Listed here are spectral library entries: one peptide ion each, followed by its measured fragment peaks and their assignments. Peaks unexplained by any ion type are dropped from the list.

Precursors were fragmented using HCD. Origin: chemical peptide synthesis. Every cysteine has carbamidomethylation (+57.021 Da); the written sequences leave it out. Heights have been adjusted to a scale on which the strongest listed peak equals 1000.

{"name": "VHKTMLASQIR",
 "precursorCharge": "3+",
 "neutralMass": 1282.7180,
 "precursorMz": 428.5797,
 "Mz": [175.119,237.135,252.150,287.668,288.203,355.705,391.224,395.557,416.262,422.579,422.910,503.294,524.303,574.331,583.832,592.831,687.414,710.398],
 "y": [84,192,122,96,104,391,248,663,198,446,446,980,478,1000,77,547,145,156],
 "annotation": ["y(1)","b(2)","y(4)++","y(5)++","y(2)","b(6)++","b(7)++","y(10)+++","y(3)","p-H2O+++","p-H2O+++ iso1","y(4)","y(9)++","y(5)","y(10)-H2O++","y(10)++","y(6)","b(6)"]}
Posterior probability: 99%

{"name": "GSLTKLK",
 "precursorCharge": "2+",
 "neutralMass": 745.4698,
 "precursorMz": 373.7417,
 "Mz": [117.066,129.102,130.087,145.060,147.113,230.149,240.133,242.186,258.146,260.197,325.224,343.235,388.291,456.315,489.337],
 "y": [86,1000,219,48,291,140,50,91,30,281,62,110,40,47,183],
 "annotation": ["a(2)","y(1)-H2O","y(1)-NH3","b(2)","y(1)","a(3)","b(3)-H2O","y(2)-H2O","b(3)","y(2)","internal LTK-H2O","internal LTK","y(3)","internal LTKL","y(4)"]}
Posterior probability: 98%

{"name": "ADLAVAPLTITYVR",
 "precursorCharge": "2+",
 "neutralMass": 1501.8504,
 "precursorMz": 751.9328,
 "Mz": [143.118,171.113,175.119,183.149,185.129,187.072,211.144,215.139,229.119,242.150,272.161,282.145,284.197,294.181,300.156,312.193,343.198,353.182,371.192,399.226,437.252,470.262,472.783,481.788,513.303,517.307,538.299,541.298,651.384,865.516,944.562,945.547,962.568,1016.584,1033.605,1132.674,1203.711],
 "y": [20,51,44,17,62,27,18,25,25,30,36,19,55,14,452,17,67,37,357,56,18,126,15,55,19,17,37,38,36,33,14,23,1000,15,642,253,82],
 "annotation": ["internal AV-CO","internal AV","y(1)","internal PL-CO","internal LA","b(2)","internal PL","internal LT","internal DL","internal AVA","a(3)","b(3)-H2O","internal LAV","internal PLT-H2O","b(3)","internal PLT","a(4)","b(4)-H2O","b(4)","internal DLAV","y(3)","b(5)","y(8)-H2O++","y(8)++","a(6)","y(9)++","y(4)","b(6)","y(5)","y(7)","y(8)-H2O","y(8)-NH3","y(8)","y(9)-NH3","y(9)","y(10)","y(11)"]}
Posterior probability: 99%

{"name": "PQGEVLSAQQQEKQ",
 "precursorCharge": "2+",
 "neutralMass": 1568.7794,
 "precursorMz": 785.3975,
 "Mz": [147.076,198.124,226.119,258.145,275.171,283.140,384.189,386.203,394.172,404.214,412.183,483.255,494.225,511.251,514.263,515.246,532.272,596.343,607.307,624.336,642.319,643.307,660.332,693.357,711.367,727.868,736.870,764.393,771.367,776.394,776.887,782.405,788.390,859.426,892.456,910.462,929.435,946.458,1038.521,1059.543,1158.612,1166.584,1278.606,1287.657,1288.656,1295.622,1327.656,1344.677,1423.724],
 "y": [113,90,561,51,284,81,36,50,39,150,379,86,51,384,41,32,94,58,31,356,82,55,131,48,160,62,116,67,63,325,1000,174,199,243,36,142,48,509,97,496,218,109,54,31,33,212,41,634,68],
 "annotation": ["y(1)","a(2)","b(2)","y(2)-NH3","y(2)","b(3)","a(4)","y(3)-H2O","b(4)-H2O","y(3)","b(4)","a(5)","b(5)-NH3","b(5)","y(4)-H2O","y(4)-NH3","y(4)","a(6)","b(6)-NH3","b(6)","y(5)-H2O","y(5)-NH3","y(5)","b(7)-H2O","b(7)","y(13)-H2O++","y(13)++","b(8)-H2O","y(6)-NH3","p-H2O++","p-NH3++","b(8)","y(6)","y(7)","b(9)-H2O","b(9)","y(8)-NH3","y(8)","b(10)","y(9)","y(10)","b(11)","b(12)-NH3","y(11)","y(11) iso1","b(12)","y(12)-NH3","y(12)","b(13)"]}
Posterior probability: 99%